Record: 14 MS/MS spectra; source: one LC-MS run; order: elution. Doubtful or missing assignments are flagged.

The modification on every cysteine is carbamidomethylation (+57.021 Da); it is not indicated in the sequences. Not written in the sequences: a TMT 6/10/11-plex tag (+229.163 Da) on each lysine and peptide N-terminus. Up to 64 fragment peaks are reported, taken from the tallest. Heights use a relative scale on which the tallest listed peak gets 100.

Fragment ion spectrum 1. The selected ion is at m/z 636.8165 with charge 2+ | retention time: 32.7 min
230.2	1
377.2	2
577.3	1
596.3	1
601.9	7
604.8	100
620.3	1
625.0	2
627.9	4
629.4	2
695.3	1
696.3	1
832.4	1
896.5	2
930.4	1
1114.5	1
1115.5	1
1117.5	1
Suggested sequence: IYNM(+15.99)EMAR, probability 0.90
Modified residues: oxidation on M4 | Calculated monoisotopic mass: 1271.6205 Da | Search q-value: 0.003 | Protein: Small ribosomal subunit protein bS21m (MRPS21, P82921)
Identified fragments:
377.2	y3
896.5	b5
627.9	precursor-H2O(2+)

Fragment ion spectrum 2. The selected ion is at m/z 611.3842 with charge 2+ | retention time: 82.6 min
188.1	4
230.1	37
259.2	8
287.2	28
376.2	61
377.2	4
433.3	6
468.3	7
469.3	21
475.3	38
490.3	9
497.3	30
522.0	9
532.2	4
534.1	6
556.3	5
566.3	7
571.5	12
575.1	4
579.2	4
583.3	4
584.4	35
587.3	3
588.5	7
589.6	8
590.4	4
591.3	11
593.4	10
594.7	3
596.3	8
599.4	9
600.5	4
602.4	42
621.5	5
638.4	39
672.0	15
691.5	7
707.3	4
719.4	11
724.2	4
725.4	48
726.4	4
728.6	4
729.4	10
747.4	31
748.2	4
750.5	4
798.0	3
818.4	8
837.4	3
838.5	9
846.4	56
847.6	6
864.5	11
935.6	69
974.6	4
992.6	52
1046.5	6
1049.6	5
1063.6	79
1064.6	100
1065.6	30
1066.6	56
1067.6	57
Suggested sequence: GPLSYVK, probability 0.99
Modified residues: only the fixed ones | Calculated monoisotopic mass: 1220.7535 Da | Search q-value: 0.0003 | Protein: Lathosterol oxidase (SC5D, O75845)
Identified fragments:
376.2	y1
475.3	y2
638.4	y3
725.4	y4
838.5	y5
935.6	y6
468.3	y6(2+)
287.2	b1
497.3	b3
584.4	b4
747.4	b5
846.4	b6
621.5	y3-NH3
707.3	y4-H2O
566.3	b4-H2O
729.4	b5-H2O
259.2	a1
469.3	a3
719.4	a5
818.4	a6
602.4	precursor-H2O(2+)
377.2	y1 13C
726.4	y4 13C
748.2	b5 13C
847.6	b6 13C

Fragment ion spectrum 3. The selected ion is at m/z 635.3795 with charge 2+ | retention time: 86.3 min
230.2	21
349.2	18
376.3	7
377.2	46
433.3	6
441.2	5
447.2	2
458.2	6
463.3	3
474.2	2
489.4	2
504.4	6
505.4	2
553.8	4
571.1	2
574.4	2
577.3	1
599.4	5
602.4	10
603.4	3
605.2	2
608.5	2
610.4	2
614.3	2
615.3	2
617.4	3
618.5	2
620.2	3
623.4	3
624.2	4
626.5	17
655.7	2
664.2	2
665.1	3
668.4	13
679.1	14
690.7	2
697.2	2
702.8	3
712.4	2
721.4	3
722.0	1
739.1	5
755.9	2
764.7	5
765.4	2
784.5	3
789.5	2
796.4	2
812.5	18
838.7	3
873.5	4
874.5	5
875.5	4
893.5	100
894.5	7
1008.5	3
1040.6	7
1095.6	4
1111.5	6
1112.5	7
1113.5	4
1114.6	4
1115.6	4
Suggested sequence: FPQPIPVSR, probability 0.99
Modified residues: only the fixed ones | Calculated monoisotopic mass: 1268.7444 Da | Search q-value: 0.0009 | Protein: Mediator of RNA polymerase II transcription subunit 1 (MED1, Q15648)
Identified fragments:
458.2	y4
668.4	y6
893.5	y8
377.2	b1
602.4	b3
812.5	b5
1008.5	b7
1095.6	b8
441.2	y4-NH3
349.2	a1
784.5	a5
626.5	precursor-H2O(2+)
603.4	b3 13C
894.5	y8 13C

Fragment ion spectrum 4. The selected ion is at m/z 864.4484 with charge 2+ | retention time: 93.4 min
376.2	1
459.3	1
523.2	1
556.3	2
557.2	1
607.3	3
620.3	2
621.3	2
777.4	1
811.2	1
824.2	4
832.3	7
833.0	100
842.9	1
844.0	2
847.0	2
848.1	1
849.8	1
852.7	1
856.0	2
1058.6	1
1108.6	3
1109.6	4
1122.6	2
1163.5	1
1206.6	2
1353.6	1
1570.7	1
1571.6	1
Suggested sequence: QM(+15.99)DSNWTLMK, probability 0.75 / QMDSNWTLM(+15.99)K, probability 0.15
Protein: Xaa-Pro aminopeptidase 1 (XPNPEP1, Q9NQW7)
Identified fragments for the leading candidate:
376.2	y1

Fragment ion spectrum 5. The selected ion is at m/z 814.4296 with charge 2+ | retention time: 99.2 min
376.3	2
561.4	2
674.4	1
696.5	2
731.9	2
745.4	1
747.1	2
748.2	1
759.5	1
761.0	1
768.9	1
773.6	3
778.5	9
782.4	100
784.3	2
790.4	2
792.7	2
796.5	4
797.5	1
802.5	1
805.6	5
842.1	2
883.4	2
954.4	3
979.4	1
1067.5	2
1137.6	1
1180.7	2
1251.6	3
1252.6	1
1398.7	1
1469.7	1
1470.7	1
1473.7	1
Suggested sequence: M(+15.99)ALLASNSCFIR, probability 0.90
Modified residues: oxidation on M1 | Calculated monoisotopic mass: 1626.8425 Da | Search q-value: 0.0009 | Protein: Protein FRG1 (FRG1, Q14331)
Identified fragments:
796.5	y6
954.4	y8
1251.6	y11
778.5	y6-H2O
805.6	precursor-H2O(2+)
797.5	y6 13C
1252.6	y11 13C

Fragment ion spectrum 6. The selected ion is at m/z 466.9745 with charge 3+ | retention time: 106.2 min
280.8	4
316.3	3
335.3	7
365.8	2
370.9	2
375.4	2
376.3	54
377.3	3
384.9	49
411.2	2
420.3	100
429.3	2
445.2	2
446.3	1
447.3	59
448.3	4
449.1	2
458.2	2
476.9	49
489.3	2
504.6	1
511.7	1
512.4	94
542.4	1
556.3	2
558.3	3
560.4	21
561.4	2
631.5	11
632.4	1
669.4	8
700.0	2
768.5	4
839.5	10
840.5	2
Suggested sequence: TPQIVALAK, probability 0.99
Modified residues: only the fixed ones | Calculated monoisotopic mass: 1397.9012 Da | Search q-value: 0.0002
Identified fragments:
376.3	y1
447.3	y2
560.4	y3
280.8	y3(2+)
631.5	y4
316.3	y4(2+)
365.8	y5(2+)
556.3	b3
669.4	b4
335.3	b4(2+)
768.5	b5
384.9	b5(2+)
839.5	b6
420.3	b6(2+)
476.9	b7(2+)
512.4	b8(2+)
429.3	y2-H2O
377.3	y1 13C
448.3	y2 13C
561.4	y3 13C
632.4	y4 13C
840.5	b6 13C

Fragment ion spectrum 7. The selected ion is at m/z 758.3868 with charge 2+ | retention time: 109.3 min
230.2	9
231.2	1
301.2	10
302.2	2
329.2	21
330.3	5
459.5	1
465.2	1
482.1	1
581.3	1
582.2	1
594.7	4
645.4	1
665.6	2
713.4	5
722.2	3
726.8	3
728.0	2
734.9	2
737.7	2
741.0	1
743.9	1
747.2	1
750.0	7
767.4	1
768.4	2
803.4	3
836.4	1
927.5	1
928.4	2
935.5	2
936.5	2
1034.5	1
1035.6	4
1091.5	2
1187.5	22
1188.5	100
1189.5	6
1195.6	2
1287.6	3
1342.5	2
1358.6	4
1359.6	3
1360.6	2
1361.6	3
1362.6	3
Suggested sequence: VPYCSVVCFR, probability 0.99
Modified residues: only the fixed ones | Calculated monoisotopic mass: 1514.7577 Da | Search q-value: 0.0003 | Protein: Zinc finger HIT domain-containing protein 3 (ZNHIT3, Q15649)
Identified fragments:
581.3	y4
1187.5	y9
329.2	b1
836.4	b5
935.5	b6
301.2	a1

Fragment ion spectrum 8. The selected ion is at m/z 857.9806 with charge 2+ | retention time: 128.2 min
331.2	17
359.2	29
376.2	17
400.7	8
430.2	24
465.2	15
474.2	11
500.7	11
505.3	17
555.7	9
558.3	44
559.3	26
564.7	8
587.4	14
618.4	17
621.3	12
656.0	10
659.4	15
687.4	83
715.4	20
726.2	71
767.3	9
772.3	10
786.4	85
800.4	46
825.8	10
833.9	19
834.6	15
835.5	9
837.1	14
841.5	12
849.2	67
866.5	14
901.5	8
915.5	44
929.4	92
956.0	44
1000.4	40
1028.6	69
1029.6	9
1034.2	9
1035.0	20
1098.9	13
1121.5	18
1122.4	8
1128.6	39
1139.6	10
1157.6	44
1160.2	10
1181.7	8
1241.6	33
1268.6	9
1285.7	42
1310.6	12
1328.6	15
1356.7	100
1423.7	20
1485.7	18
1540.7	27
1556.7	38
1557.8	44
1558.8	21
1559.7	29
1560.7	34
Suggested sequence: EAQELEAQLSLVR, probability 0.99
Modified residues: only the fixed ones | Calculated monoisotopic mass: 1713.9464 Da | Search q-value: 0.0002 | Protein: Pleckstrin homology domain-containing family M member 2 (PLEKHM2, Q8IWE5)
Identified fragments:
474.2	y4
587.4	y5
715.4	y6
786.4	y7
915.5	y8
1028.6	y9
1157.6	y10
1285.7	y11
1356.7	y12
359.2	b1
430.2	b2
558.3	b3
687.4	b4
800.4	b5
929.4	b6
1000.4	b7
1128.6	b8
564.7	b8(2+)
1241.6	b9
1328.6	b10
1540.7	b12
1139.6	y10-H2O
1268.6	y11-NH3
1310.6	b10-H2O
1423.7	b11-H2O
331.2	a1
659.4	a4
901.5	a6
849.2	precursor-H2O(2+)
1029.6	y9 13C

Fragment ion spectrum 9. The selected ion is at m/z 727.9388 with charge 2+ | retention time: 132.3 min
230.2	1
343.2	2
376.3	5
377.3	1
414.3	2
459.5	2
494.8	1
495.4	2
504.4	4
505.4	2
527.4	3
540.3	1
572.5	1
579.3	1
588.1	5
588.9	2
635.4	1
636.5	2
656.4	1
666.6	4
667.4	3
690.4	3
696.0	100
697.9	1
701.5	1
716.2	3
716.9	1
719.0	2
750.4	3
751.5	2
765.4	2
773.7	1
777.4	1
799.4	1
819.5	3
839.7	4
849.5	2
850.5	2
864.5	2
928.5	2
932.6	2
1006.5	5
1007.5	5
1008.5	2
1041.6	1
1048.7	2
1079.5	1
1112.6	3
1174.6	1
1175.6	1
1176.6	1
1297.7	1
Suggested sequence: IALYELM(+15.99)K, probability 0.90
Modified residues: oxidation on M7 | Calculated monoisotopic mass: 1453.8620 Da | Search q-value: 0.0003 | Protein: CLIP-associating protein 2 (CLASP2, O75122)
Identified fragments:
376.3	y1
636.5	y3
928.5	y5
1112.6	y7
414.3	b2
527.4	b3
690.4	b4
819.5	b5
932.6	b6
719.0	precursor-H2O(2+)
377.3	y1 13C

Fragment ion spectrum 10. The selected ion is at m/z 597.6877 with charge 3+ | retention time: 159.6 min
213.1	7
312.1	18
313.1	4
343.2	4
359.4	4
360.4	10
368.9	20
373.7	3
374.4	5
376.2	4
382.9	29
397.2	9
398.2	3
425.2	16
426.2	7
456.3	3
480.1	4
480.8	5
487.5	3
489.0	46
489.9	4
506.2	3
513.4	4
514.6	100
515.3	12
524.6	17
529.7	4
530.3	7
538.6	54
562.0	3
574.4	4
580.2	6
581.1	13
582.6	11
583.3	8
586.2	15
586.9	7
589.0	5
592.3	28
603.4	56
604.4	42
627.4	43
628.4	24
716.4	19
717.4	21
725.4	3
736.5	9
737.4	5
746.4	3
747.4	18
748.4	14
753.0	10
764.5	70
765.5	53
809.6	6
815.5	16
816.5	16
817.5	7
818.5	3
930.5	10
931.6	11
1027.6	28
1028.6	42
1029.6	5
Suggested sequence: LIGNHPDVLPFALR, probability 0.99
Modified residues: only the fixed ones | Calculated monoisotopic mass: 1790.0406 Da | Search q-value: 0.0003 | Protein: Midasin (MDN1, Q9NU22)
Identified fragments:
603.4	y5
716.4	y6
815.5	y7
930.5	y8
1027.6	y9
514.6	y9(2+)
343.2	b1
456.3	b2
513.4	b3
627.4	b4
764.5	b5
382.9	b5(2+)
489.0	b7(2+)
538.6	b8(2+)
717.4	b11(2+)
746.4	b5-H2O
747.4	b5-NH3
736.5	a5

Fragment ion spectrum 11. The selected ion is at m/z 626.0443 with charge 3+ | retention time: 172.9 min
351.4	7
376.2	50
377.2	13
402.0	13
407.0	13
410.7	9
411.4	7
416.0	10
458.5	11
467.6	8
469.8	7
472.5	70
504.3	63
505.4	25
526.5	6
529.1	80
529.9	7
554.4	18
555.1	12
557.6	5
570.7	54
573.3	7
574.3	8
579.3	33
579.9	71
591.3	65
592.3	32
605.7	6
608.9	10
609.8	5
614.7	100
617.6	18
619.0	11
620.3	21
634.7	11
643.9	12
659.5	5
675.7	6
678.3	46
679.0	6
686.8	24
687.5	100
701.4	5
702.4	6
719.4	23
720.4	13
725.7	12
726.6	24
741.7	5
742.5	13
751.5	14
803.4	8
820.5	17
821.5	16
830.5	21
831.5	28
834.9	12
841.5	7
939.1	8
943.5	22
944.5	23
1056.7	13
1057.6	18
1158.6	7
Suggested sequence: VTELSALLTQSQK, probability 0.99
Modified residues: only the fixed ones | Calculated monoisotopic mass: 1875.1083 Da | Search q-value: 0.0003 | Protein: Centrosome-associated protein CEP250 (CEP250, Q9BV73)
Identified fragments:
376.2	y1
504.3	y2
591.3	y3
719.4	y4
820.5	y5
410.7	y5(2+)
659.5	y10(2+)
830.5	b6
416.0	b6(2+)
943.5	b7
472.5	b7(2+)
1056.7	b8
529.1	b8(2+)
579.3	b9(2+)
686.8	b11(2+)
573.3	y3-H2O
574.3	y3-NH3
701.4	y4-H2O
702.4	y4-NH3
803.4	y5-NH3
407.0	b6-H2O(2+)
620.3	precursor-H2O(3+)
377.2	y1 13C
505.4	y2 13C
592.3	y3 13C
720.4	y4 13C

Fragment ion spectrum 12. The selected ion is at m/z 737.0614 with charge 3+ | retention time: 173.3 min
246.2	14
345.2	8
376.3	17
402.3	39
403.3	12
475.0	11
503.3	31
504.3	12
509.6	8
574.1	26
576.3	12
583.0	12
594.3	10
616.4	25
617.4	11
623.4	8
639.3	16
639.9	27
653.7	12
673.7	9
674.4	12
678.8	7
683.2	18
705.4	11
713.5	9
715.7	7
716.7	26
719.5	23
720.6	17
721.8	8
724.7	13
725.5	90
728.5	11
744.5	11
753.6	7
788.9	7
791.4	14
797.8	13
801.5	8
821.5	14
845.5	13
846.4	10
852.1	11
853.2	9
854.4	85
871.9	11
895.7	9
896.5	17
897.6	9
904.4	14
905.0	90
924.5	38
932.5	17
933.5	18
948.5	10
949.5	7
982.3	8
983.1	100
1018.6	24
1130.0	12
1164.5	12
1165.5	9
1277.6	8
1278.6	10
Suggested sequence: QISQDFSELSTQLTGVAR, probability 0.90
Modified residues: only the fixed ones | Calculated monoisotopic mass: 2208.1589 Da | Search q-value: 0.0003 | Protein: Vacuolar fusion protein MON1 homolog A (MON1A, Q86VX9)
Identified fragments:
246.2	y2
345.2	y3
402.3	y4
503.3	y5
616.4	y6
744.5	y7
845.5	y8
932.5	y9
801.5	b5
948.5	b6
1164.5	b8
1277.6	b9
639.3	b9(2+)
683.2	b10(2+)
797.8	b12(2+)
854.4	b13(2+)
904.4	b14(2+)
933.5	b15(2+)
753.6	y14-H2O(2+)
895.7	b14-H2O(2+)
403.3	y4 13C
504.3	y5 13C
617.4	y6 13C
949.5	b6 13C
1165.5	b8 13C

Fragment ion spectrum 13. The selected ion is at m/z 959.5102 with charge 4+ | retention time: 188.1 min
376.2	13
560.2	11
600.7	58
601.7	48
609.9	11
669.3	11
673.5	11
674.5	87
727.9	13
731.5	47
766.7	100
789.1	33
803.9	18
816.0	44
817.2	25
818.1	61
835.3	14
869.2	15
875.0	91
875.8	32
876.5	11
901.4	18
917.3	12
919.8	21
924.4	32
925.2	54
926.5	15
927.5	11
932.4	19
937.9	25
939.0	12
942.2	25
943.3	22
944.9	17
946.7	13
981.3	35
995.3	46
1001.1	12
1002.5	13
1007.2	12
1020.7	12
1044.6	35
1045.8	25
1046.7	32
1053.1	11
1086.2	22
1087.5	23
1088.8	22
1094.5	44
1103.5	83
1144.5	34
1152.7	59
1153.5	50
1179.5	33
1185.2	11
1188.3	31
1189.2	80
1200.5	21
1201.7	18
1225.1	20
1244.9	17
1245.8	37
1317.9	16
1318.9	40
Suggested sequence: ALLENMEGLFLAVDEIVDGGVILESDPQQVVHR, probability 0.90
Modified residues: only the fixed ones | Calculated monoisotopic mass: 3834.0076 Da | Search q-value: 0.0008 | Protein: Coatomer subunit zeta-1 (COPZ1, P61923)
Identified fragments:
789.1	y14(2+)
875.0	y16(2+)
924.4	y17(2+)
981.3	y18(2+)
1103.5	y20(2+)
1152.7	y21(2+)
1188.3	y22(2+)
1244.9	y23(2+)
901.4	b6
1087.5	b8
1200.5	b9
1002.5	a7
766.7	y6 or b12(2+)
1201.7	b9 13C

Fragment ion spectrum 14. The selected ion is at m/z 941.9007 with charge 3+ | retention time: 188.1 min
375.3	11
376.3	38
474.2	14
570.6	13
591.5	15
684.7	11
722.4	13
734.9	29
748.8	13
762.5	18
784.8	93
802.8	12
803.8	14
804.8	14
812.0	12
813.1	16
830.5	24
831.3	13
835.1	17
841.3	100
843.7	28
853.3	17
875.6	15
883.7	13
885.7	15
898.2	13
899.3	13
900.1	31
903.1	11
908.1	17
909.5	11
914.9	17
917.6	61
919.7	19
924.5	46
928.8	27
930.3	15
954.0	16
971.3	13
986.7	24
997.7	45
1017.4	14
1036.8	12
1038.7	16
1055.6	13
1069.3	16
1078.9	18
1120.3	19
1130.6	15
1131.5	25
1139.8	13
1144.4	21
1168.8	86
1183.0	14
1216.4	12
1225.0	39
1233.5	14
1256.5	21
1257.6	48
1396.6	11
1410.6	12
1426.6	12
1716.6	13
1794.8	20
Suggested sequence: IPEDVSGLVSLEVLILSNNLLK, probability 0.90
Modified residues: only the fixed ones | Calculated monoisotopic mass: 2822.6774 Da | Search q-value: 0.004 | Protein: Leucine-rich repeat protein SHOC-2 (SHOC2, Q9UQ13)
Identified fragments:
376.3	y1
830.5	y5
917.6	y6
1139.8	b9
734.9	b12(2+)
784.8	b13(2+)
841.3	b14(2+)
954.0	b16(2+)
997.7	b17(2+)
1225.0	b21(2+)
883.7	y14-H2O(2+)
909.5	b7-H2O
831.3	y5 13C

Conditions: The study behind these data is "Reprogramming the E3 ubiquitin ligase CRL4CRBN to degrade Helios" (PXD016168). The sample derives from Homo sapiens. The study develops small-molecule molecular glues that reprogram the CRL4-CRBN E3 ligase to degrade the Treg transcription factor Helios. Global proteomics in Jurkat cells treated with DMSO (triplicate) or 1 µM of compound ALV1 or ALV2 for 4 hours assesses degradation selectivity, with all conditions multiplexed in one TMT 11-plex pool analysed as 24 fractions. The sample: run type: fraction series; strain: Jurkat; material: cells; health: T-cell acute lymphoblastic leukemia cell line; time: 4 hours; tmt channels: vehicle (DMSO) x3, ALV1 1 µM, ALV2 1 µM; fraction: 5. Proteolytic enzyme: trypsin. Acquired on Orbitrap Fusion Lumos with CID. Fragment m/z values are accurate only to about 0.5.